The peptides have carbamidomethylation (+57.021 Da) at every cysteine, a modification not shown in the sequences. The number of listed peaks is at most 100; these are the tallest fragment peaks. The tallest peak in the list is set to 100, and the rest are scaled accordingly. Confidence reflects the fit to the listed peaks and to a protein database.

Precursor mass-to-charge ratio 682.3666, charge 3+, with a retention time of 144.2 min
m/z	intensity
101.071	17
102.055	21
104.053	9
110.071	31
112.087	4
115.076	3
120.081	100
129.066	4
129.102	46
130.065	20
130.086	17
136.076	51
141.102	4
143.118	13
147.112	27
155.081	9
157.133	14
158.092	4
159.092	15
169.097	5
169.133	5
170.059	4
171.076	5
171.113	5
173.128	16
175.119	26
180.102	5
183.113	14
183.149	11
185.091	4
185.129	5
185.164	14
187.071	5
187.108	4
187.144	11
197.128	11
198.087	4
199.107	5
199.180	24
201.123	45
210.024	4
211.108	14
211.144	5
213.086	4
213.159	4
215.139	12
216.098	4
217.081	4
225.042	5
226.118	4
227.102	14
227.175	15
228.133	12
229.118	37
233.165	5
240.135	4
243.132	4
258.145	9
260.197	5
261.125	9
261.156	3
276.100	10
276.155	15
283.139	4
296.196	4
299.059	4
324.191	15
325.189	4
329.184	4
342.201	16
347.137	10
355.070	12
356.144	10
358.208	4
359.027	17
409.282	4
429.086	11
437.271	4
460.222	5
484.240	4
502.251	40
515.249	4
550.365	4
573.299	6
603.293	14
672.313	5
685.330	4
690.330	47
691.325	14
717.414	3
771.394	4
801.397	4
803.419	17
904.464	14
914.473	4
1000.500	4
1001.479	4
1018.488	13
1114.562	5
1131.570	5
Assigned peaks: 147.112 is y1 +K, 276.155 is y2 +E, 502.251 is y4 +PE, 603.293 is y5 +T, 690.330 is y6 +S, 803.419 is y7 +L, 904.464 is y8 +T, 1018.488 is y9 +N, 1131.570 is y10 +L, 229.118 is b2 +EV, 342.201 is b3 +L, 129.102 is y1-H2O, 130.086 is y1-NH3, 258.145 is y2-H2O, 484.240 is y4-H2O, 672.313 is y6-H2O, 1000.500 is y9-H2O, 1001.479 is y9-NH3, 1114.562 is y10-NH3, 211.108 is b2-H2O, 324.191 is b3-H2O, 437.271 is b4-H2O, 550.365 is b5-H2O, 102.055 is a1, 201.123 is a2, 329.184 is internal LNT, 347.137 is internal M[+15.9949]QA, 356.144 is internal PEE, 460.222 is internal LM[+15.9949]QA, 101.071 is imm Q, 104.053 is imm M
Candidates, best first:
* EVLLLM[+15.9949]QALNTLSTPEEK 99%
Calculated monoisotopic mass: 2044.0762 Da
Precursor mass error: +0.9 ppm
Explained intensity: 42%
Cleavages seen: 11 of 17
Measured neutral mass: 2044.078 Da
Order taken from the database: E1-V2, L4-A8, P15-E16

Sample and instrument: The sample material stems from Homo sapiens. The sample: strain: primary erythroid progenitor (CFU-E) cells; material: whole cell lysate; clinical group: healthy donor; treatment: unstimulated, growth factor deprived; method: label-free LC-MS/MS, Q Exactive. Digestion protease: trypsin. Ion dissociation was performed by HCD.